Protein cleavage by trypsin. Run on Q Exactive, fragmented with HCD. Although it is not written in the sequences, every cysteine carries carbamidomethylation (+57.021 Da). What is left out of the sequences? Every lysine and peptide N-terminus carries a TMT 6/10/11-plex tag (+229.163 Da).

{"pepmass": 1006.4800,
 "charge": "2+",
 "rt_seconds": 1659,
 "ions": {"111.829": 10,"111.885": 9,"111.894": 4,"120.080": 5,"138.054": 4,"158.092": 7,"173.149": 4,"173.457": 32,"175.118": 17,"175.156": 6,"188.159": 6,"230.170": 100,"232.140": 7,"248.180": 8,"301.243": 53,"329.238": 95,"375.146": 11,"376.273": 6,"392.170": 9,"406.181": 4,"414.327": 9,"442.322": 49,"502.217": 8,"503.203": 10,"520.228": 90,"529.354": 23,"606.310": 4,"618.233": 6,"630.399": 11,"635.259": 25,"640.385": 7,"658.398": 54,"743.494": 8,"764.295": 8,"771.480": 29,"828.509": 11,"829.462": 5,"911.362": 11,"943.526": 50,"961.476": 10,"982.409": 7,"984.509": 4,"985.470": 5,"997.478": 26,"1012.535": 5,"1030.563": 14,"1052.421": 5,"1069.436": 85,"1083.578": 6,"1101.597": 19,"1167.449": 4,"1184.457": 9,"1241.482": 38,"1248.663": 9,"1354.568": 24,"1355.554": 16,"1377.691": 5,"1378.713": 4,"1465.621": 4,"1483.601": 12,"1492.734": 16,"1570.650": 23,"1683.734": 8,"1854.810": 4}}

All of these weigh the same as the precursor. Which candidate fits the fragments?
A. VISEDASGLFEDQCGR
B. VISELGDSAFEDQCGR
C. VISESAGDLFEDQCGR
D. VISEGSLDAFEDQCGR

Pick B, VISELGDSAFEDQCGR.

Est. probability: 0.99
Interpreted peaks: 120.08 = immonium F, 158.09 = y1-NH3, 175.12 = y1, 230.17 = tag ion, 232.14 = y2, 301.24 = a1, 329.24 = b1, 375.15 = y3-NH3, 392.17 = y3, 414.33 = a2, 442.32 = b2, 502.22 = y4-H2O, 503.20 = y4-NH3, 520.23 = y4, 529.35 = b3, 618.23 = y5-NH3, 630.40 = a4, 635.26 = y5, 640.39 = b4-H2O, 658.40 = b4, 764.30 = y6, 771.48 = b5, 828.51 = b6, 911.36 = y7, 943.53 = b7, 982.41 = y8, 997.48 = p-H2O++, 1030.56 = b8, 1052.42 = y9-NH3, 1069.44 = y9, 1083.58 = b9-H2O, 1101.60 = b9, 1167.45 = y10-NH3, 1184.46 = y10, 1241.48 = y11, 1248.66 = b10, 1354.57 = y12, 1377.69 = b11, 1483.60 = y13, 1492.73 = b12, 1570.65 = y14, 1683.73 = y15